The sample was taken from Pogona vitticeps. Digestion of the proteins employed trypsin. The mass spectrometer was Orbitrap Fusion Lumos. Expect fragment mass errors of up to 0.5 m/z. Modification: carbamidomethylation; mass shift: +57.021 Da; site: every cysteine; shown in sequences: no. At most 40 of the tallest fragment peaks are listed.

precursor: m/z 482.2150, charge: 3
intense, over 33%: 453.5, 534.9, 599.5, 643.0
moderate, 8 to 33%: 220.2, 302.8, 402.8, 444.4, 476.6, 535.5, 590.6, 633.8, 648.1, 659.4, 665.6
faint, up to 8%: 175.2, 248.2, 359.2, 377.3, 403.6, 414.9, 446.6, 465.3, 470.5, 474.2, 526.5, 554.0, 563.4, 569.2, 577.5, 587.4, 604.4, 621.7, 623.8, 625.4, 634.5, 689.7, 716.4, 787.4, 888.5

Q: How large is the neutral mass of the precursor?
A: By the relation M = (m/z − 1.00728) × 3, M is 1443.623 Da.

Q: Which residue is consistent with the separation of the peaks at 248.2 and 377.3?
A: The observed gap, 129.1, agrees with the residue mass of glutamate (E), 129.0.

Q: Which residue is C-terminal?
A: Arginine, i.e. R.

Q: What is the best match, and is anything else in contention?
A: CSEYTAEICRR
Reliability: very strong, 99%

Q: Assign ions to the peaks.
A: y1 (175.2) | y4 (604.4) | y6(2+) (402.8) | y7(2+) (453.5) | y8(2+) (534.9) | y9(2+) (599.5) | y10(2+) (643.0) | b2 (248.2) | b3 (377.3) | y3-NH3 (474.2) | y4-NH3 (587.4) | y7-H2O(2+) (444.4) | y9-H2O(2+) (590.6) | y10-H2O(2+) (633.8) | b3-H2O (359.2) | a2 (220.2) | y4(2+) or y7(3+) (302.8) | precursor-H2O(3+) (476.6)

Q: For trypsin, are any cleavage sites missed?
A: Cleavage did not occur after R10; the total is 1.